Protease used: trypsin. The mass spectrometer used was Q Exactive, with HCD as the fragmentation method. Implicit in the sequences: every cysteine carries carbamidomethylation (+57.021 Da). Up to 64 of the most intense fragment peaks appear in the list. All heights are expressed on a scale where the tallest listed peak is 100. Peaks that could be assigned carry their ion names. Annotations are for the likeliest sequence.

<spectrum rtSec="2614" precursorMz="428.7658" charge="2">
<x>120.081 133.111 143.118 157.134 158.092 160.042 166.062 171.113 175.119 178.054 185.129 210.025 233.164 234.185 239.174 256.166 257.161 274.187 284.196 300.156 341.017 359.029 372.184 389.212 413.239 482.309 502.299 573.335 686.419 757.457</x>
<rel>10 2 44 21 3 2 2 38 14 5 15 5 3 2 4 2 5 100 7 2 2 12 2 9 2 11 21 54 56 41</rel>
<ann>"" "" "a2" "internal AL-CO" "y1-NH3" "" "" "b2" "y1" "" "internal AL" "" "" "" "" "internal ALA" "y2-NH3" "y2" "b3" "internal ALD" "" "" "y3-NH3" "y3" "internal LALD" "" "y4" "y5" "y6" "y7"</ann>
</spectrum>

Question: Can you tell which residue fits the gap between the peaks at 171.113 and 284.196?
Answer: The match is leucine or isoleucine (L/I): gap 113.083, residue mass 113.084.

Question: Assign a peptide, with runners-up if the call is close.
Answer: {"VALALDVR": "99%"}